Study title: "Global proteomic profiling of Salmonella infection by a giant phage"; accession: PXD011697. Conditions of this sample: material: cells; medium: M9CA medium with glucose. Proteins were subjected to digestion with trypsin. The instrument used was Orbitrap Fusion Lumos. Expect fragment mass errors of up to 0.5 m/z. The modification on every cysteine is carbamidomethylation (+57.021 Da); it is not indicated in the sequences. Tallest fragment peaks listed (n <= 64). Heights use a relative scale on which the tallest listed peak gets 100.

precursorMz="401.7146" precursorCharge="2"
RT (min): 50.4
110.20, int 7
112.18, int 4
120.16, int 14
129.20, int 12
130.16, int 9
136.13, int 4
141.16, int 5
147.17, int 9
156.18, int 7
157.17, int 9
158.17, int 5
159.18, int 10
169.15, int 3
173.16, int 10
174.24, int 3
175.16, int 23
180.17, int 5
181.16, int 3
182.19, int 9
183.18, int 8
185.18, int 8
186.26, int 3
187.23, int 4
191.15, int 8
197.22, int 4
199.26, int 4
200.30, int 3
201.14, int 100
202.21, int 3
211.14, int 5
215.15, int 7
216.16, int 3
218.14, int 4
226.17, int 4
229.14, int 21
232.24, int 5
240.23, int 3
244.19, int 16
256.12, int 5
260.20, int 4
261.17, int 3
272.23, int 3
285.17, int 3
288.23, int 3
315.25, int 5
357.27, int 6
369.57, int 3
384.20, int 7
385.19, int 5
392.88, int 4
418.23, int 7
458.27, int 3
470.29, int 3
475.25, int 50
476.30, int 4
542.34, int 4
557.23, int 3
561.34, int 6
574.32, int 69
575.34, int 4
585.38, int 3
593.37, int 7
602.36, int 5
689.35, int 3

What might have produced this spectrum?
1. DIVGWGR | 0.95

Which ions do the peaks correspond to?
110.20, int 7 unassigned
112.18, int 4 unassigned
120.16, int 14 unassigned
129.20, int 12 unassigned
130.16, int 9 unassigned
136.13, int 4 unassigned
141.16, int 5 unassigned
147.17, int 9 unassigned
156.18, int 7 unassigned
157.17, int 9 y1-H2O+
158.17, int 5 unassigned
159.18, int 10 W immonium
169.15, int 3 unassigned
173.16, int 10 unassigned
174.24, int 3 unassigned
175.16, int 23 y1+
180.17, int 5 unassigned
181.16, int 3 unassigned
182.19, int 9 unassigned
183.18, int 8 unassigned
185.18, int 8 unassigned
186.26, int 3 unassigned
187.23, int 4 unassigned
191.15, int 8 unassigned
197.22, int 4 unassigned
199.26, int 4 unassigned
200.30, int 3 unassigned
201.14, int 100 a2+
202.21, int 3 unassigned
211.14, int 5 b2-H2O+
215.15, int 7 y2-NH3+
216.16, int 3 unassigned
218.14, int 4 unassigned
226.17, int 4 unassigned
229.14, int 21 b2+
232.24, int 5 y2+
240.23, int 3 unassigned
244.19, int 16 unassigned
256.12, int 5 unassigned
260.20, int 4 unassigned
261.17, int 3 unassigned
272.23, int 3 unassigned
285.17, int 3 unassigned
288.23, int 3 unassigned
315.25, int 5 unassigned
357.27, int 6 unassigned
369.57, int 3 unassigned
384.20, int 7 unassigned
385.19, int 5 unassigned
392.88, int 4 unassigned
418.23, int 7 y3+
458.27, int 3 y4-NH3+
470.29, int 3 unassigned
475.25, int 50 y4+
476.30, int 4 y4+ 13C
542.34, int 4 unassigned
557.23, int 3 unassigned
561.34, int 6 unassigned
574.32, int 69 y5+
575.34, int 4 y5+ 13C
585.38, int 3 unassigned
593.37, int 7 unassigned
602.36, int 5 unassigned
689.35, int 3 unassigned